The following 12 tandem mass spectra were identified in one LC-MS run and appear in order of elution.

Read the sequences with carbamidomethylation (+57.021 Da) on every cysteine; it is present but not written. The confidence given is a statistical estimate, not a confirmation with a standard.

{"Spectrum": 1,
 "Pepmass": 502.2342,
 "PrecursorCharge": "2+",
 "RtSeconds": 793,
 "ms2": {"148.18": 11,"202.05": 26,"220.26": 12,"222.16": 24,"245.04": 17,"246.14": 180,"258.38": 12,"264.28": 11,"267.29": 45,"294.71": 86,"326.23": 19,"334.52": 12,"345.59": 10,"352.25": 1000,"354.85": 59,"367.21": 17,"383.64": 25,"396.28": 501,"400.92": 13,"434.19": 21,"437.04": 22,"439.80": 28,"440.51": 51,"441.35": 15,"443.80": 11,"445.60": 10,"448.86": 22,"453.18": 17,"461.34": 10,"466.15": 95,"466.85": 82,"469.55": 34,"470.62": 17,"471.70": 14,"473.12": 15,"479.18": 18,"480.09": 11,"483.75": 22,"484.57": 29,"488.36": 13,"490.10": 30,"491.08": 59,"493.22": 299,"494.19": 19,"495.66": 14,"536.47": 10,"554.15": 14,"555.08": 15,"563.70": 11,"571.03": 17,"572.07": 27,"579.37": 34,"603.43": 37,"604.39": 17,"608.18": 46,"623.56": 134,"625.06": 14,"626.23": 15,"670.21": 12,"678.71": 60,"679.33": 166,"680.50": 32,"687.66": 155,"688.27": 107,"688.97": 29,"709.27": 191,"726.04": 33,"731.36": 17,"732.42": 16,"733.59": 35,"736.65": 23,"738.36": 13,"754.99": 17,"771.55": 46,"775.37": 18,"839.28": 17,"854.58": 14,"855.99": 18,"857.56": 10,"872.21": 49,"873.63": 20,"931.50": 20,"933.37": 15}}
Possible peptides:
#1 MYTM[+15.9949]SNIK (confidence 90%)
Fragment assignments: 294.71 b2; 396.28 b3; 493.22 prec-H2O^2; 608.18 y5; 709.27 y6; 726.04 b6-H2O; 872.21 y7

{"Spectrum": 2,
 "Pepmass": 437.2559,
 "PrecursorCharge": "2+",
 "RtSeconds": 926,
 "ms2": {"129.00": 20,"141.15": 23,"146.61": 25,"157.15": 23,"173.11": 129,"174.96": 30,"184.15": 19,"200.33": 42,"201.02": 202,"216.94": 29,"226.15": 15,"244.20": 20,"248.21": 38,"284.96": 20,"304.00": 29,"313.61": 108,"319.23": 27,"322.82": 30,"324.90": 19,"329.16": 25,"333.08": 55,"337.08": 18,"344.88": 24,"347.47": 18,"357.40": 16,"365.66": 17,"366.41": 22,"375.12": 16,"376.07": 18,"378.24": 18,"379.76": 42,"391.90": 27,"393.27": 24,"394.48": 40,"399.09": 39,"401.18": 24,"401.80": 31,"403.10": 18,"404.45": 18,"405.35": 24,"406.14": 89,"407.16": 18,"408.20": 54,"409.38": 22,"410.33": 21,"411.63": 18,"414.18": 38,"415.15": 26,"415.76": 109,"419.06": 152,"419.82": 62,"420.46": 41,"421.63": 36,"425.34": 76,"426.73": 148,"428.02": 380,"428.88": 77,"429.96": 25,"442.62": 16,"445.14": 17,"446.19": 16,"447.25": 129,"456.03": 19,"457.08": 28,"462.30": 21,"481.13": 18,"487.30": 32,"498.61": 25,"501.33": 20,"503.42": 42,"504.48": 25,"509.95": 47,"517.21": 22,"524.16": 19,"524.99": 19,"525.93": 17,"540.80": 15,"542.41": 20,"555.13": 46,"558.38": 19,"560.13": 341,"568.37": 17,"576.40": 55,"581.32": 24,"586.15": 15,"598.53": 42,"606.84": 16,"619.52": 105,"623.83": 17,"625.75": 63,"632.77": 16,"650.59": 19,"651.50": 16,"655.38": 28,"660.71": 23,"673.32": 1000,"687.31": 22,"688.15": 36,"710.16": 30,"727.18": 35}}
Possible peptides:
#1 AEILQATK (confidence 99%)
Fragment assignments: 173.11 a2; 201.02 b2; 248.21 y2; 319.23 y3; 428.02 prec-H2O^2; 447.25 y4; 555.13 b5; 560.13 y5; 655.38 y6-H2O; 673.32 y6; 727.18 b7

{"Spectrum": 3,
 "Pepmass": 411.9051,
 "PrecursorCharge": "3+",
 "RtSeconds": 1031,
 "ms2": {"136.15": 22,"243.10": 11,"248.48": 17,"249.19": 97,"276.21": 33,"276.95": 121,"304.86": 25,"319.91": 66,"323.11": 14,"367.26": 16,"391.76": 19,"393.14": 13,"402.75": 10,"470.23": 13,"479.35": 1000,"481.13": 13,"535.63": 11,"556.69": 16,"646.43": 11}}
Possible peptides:
#1 YIPTITKGNAR (confidence 90%)
Fragment assignments: 249.19 a2; 276.95 b2; 319.91 y9^3; 479.35 y9^2

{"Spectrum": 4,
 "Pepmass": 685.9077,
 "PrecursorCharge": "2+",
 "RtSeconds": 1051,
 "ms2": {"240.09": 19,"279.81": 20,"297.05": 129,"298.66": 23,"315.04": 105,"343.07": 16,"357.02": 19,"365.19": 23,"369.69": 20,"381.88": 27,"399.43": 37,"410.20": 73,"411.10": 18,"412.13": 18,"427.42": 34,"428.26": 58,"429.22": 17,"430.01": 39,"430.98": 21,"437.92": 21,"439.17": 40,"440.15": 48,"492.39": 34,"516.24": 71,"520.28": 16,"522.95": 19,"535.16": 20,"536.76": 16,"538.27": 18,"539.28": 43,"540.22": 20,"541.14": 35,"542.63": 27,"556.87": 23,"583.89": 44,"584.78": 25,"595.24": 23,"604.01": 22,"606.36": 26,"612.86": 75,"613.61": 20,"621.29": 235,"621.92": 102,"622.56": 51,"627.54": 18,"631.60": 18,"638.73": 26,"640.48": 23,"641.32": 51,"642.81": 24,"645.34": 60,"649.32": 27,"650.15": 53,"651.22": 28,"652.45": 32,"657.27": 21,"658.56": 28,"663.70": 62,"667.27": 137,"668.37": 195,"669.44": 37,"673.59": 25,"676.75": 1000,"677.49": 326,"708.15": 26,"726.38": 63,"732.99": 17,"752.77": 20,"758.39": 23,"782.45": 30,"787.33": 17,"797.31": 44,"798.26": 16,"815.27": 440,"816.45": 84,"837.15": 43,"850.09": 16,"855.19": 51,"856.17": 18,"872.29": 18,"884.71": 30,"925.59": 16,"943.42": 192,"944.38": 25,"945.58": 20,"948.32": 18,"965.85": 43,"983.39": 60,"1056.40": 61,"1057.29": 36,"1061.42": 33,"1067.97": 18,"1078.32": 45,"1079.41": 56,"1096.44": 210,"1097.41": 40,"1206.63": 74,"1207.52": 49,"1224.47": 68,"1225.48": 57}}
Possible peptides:
#1 EGQLKGIEQLKK (confidence 99%)
Fragment assignments: 297.05 b3-H2O; 315.04 b3; 410.20 b4-H2O; 516.24 y4; 539.28 b5-NH3; 540.22 b5-NH3 iso1; 595.24 b6-H2O; 621.29 y11^2; 645.34 y5; 676.75 prec-H2O^2; 726.38 b7; 758.39 y6; 797.31 y7-H2O; 815.27 y7; 816.45 y7 iso1; 855.19 b8; 856.17 b8 iso1; 943.42 y8; 944.38 y8 iso1; 983.39 b9; 1056.40 y9; 1057.29 y9 iso1; 1079.41 b10-NH3; 1096.44 b10; 1097.41 b10 iso1; 1206.63 b11-H2O

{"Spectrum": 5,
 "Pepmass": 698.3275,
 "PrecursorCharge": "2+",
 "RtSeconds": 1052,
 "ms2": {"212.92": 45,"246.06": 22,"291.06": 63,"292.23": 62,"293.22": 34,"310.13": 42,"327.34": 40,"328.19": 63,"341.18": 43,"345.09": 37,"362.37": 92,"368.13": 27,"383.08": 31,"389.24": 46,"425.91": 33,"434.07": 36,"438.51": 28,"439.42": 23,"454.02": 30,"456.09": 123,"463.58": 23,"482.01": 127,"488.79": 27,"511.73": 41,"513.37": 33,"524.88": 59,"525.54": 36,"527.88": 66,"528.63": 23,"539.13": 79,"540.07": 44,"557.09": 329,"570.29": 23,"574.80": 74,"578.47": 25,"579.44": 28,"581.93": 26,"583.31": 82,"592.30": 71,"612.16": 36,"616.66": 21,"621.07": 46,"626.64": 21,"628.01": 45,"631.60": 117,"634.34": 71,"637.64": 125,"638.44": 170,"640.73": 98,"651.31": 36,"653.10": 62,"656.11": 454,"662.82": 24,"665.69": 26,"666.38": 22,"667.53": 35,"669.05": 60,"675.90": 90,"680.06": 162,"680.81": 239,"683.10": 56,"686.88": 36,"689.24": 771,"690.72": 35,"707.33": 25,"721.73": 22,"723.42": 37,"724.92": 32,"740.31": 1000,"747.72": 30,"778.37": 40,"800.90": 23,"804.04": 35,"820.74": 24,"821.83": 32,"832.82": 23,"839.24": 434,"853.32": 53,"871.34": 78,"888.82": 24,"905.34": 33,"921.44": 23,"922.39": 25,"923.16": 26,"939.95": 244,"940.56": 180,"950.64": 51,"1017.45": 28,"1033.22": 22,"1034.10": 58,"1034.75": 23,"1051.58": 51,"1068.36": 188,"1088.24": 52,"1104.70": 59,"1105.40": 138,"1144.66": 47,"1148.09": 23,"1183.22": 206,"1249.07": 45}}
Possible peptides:
#1 DPDQTVSQYAGSK (confidence 99%)
Fragment assignments: 212.92 b2; 291.06 y3; 310.13 b3-H2O; 345.09 y4-NH3; 362.37 y4; 456.09 b4; 539.13 b5-H2O; 557.09 b5; 583.31 y11-H2O^2; 640.73 y12^2; 656.11 b6; 689.24 prec-H2O^2; 740.31 y7; 839.24 y8; 853.32 b8-H2O; 871.34 b8; 922.39 y9-H2O; 940.56 y9; 1068.36 y10; 1105.40 b10; 1183.22 y11

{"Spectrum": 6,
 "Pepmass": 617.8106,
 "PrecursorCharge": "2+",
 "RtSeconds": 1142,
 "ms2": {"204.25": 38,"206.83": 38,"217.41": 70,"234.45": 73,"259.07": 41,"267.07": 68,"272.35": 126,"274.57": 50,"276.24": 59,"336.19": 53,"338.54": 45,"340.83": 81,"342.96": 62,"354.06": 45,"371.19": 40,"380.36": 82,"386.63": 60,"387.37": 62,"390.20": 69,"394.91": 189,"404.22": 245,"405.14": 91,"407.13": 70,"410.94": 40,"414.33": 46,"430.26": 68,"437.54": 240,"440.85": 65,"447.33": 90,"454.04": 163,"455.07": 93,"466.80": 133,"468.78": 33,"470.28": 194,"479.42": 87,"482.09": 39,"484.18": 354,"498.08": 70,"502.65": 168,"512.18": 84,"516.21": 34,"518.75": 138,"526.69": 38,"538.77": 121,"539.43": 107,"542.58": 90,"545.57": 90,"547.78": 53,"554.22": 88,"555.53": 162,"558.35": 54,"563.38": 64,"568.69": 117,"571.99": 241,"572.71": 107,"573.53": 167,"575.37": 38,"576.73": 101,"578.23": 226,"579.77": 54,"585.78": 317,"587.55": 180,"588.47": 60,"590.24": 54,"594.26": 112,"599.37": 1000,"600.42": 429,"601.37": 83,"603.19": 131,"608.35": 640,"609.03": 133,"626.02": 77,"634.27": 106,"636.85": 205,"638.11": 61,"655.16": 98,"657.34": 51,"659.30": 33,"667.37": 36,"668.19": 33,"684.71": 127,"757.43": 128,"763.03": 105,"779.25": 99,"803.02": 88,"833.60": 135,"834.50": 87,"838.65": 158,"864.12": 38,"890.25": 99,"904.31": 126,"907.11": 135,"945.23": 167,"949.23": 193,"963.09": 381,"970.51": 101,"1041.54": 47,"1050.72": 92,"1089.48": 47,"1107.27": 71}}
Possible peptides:
#1 LATDANVYDPR (confidence 90%)
Fragment assignments: 272.35 y2; 387.37 y3; 608.35 prec-H2O^2; 657.34 a7; 667.37 b7-H2O

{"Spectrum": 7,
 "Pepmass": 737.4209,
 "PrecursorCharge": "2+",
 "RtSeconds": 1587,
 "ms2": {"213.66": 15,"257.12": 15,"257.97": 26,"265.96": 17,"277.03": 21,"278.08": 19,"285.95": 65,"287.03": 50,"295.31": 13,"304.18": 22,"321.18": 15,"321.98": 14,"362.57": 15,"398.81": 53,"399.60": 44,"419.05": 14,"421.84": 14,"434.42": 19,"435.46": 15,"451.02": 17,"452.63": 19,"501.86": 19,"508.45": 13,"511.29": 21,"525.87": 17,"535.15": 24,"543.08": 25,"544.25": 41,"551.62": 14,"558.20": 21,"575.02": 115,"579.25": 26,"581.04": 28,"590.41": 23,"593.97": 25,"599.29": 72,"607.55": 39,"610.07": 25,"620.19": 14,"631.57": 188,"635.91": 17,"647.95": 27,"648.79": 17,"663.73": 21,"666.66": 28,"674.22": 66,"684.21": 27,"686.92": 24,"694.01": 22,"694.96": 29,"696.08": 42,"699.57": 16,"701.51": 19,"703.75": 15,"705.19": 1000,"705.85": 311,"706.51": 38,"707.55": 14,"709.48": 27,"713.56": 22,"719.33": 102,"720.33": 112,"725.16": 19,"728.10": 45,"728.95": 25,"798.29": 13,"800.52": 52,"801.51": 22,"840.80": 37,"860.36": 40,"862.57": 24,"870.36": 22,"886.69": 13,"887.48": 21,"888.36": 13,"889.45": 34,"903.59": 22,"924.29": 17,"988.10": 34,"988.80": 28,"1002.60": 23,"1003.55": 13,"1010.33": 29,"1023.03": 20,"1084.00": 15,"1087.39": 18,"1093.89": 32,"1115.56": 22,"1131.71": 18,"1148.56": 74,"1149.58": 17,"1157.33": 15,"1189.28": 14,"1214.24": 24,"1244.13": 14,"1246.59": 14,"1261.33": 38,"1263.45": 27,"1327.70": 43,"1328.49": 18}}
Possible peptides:
#1 IVLCTGRPLM[+15.9949]GIK (confidence 99%)
Fragment assignments: 575.02 y10^2; 631.57 y11^2; 674.22 y6; 800.52 b7; 801.51 b7 iso1; 870.36 y8-NH3; 887.48 y8; 888.36 y8 iso1; 1148.56 y10; 1149.58 y10 iso1; 1327.70 b12

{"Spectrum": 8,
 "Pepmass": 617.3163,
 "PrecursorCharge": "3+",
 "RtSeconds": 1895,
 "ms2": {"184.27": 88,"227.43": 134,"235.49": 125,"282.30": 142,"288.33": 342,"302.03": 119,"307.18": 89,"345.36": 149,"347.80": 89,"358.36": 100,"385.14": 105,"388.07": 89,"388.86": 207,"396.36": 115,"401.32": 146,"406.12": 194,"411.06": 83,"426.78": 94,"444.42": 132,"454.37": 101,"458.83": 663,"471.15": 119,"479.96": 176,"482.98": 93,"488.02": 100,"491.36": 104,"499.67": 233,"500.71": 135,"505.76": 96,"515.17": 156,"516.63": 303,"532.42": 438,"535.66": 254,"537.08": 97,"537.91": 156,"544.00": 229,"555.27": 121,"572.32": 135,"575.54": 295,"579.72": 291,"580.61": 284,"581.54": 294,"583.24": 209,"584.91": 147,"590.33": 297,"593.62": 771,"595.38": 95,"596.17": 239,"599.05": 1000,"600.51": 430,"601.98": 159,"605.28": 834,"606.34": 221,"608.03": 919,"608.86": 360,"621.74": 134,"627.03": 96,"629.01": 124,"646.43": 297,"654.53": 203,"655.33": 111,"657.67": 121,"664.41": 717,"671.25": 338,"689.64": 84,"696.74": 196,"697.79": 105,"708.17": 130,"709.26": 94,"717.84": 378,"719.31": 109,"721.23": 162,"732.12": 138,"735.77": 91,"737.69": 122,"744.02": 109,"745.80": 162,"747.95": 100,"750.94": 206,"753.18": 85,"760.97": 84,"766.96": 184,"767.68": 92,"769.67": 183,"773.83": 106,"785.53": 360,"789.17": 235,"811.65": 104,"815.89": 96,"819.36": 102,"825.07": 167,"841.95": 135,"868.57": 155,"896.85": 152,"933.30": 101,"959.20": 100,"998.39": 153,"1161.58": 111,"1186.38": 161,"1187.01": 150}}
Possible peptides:
#1 INVNTECQQVFTAAVR (confidence 90%)
Fragment assignments: 345.36 y3; 590.33 y10^2; 593.62 b10^2; 664.41 y6; 671.25 b6; 717.84 b12^2; 789.17 b14^2

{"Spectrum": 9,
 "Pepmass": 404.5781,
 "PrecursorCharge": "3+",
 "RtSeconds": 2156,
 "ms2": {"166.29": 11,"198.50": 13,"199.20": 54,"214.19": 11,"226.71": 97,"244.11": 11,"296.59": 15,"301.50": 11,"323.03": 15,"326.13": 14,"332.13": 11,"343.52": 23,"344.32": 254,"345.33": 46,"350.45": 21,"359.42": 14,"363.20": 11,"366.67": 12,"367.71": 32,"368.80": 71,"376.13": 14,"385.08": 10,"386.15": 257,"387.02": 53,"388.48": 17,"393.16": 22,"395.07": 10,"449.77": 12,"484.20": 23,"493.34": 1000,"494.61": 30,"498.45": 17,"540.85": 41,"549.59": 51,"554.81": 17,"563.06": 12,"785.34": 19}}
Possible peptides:
#1 LISLTYFAKR (confidence 90%)
Fragment assignments: 199.20 a2; 393.16 y6^2; 484.20 y8-H2O^2; 493.34 y8^2; 540.85 y9-H2O^2

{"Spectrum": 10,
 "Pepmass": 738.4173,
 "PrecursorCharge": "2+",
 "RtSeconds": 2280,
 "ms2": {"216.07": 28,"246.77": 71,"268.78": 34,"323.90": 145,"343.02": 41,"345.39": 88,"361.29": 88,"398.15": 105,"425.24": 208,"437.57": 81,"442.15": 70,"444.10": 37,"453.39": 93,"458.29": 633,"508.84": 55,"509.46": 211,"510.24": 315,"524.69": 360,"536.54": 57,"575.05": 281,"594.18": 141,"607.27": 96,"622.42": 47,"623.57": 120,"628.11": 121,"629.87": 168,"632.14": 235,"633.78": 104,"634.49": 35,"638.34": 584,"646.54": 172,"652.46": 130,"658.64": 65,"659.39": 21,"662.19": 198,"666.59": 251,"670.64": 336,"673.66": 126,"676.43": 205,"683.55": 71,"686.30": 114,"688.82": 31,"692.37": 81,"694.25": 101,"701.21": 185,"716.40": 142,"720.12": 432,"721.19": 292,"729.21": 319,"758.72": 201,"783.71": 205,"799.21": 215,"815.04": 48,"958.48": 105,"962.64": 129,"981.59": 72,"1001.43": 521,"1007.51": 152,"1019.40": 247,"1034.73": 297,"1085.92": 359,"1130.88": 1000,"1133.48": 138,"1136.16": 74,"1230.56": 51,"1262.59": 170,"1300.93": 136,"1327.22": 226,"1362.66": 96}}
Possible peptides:
#1 LSQQGYDLILVAR (confidence 95%)
Fragment assignments: 458.29 y4; 510.24 y9^2; 638.34 y11^2; 729.21 prec-H2O^2; 799.21 y7; 962.64 y8; 1001.43 b9-NH3 or y9-H2O; 1019.40 y9; 1230.56 b11; 1362.66 y12

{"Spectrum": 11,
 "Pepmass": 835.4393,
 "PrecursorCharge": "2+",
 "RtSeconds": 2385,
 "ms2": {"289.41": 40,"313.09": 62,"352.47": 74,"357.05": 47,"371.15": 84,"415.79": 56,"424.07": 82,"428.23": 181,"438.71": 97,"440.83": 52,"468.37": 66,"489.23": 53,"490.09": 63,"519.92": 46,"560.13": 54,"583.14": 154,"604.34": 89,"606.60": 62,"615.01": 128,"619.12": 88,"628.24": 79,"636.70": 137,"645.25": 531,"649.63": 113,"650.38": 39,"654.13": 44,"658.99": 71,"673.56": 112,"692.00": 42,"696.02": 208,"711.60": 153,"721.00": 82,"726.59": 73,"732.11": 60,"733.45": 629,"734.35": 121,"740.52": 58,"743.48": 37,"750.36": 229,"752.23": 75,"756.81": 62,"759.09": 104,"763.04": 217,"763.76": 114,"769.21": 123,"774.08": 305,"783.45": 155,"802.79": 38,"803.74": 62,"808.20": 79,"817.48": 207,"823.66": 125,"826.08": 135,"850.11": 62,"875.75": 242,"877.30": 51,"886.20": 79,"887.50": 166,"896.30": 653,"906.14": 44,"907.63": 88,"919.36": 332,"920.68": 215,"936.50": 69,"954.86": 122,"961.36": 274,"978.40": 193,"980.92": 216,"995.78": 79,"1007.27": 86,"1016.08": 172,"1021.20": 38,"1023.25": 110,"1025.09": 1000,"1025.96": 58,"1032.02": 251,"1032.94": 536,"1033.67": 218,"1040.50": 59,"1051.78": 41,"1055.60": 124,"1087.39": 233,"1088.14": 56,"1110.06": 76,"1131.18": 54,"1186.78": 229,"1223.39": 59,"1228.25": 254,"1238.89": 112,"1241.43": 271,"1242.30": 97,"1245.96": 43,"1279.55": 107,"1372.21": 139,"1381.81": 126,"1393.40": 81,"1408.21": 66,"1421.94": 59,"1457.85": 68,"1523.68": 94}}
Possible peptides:
#1 LADAIVAELEPMQNR (confidence 99%)
Fragment assignments: 371.15 b4; 583.14 b6; 628.24 y5-NH3; 645.25 y5; 650.38 y11^2; 654.13 b7; 774.08 y6; 783.45 b8; 826.08 prec-H2O^2; 887.50 y7; 896.30 b9; 1007.27 b10-H2O; 1087.39 y9

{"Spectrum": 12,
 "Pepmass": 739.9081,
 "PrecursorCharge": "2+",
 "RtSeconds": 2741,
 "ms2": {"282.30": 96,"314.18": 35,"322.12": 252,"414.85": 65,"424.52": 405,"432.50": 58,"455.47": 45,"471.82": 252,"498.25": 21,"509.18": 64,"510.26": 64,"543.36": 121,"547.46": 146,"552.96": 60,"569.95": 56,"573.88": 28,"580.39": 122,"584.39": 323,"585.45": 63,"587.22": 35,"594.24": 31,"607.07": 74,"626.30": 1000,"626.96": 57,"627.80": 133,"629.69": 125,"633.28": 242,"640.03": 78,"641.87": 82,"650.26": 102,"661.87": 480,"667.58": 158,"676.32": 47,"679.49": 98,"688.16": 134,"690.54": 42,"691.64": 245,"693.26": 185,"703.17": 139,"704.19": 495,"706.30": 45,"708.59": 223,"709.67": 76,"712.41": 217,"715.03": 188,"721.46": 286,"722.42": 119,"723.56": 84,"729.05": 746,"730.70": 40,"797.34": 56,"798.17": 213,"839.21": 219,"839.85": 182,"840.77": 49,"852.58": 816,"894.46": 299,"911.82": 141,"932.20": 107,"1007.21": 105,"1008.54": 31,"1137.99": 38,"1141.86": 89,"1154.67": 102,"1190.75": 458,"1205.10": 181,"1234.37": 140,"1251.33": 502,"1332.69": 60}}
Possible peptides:
#1 NIPFLFVTNNATK (confidence 95%)
Fragment assignments: 626.30 y11^2; 730.70 prec-H2O^2; 894.46 y8; 932.20 b8; 1007.21 y9; 1154.67 y10; 1251.33 y11; 1332.69 b12

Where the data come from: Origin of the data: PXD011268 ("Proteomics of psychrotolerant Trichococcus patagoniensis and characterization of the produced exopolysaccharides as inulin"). The sample was taken from Trichococcus patagoniensis. Sample conditions: strain: DSM 18806T; material: cells; treatment: growth at 30 °C; extract: French press lysate, in-gel tryptic digest; fraction: gel slice c. Digested with trypsin. Instrument: LTQ Orbitrap, CID. Fragment masses are of low resolution, good to about 0.5 m/z.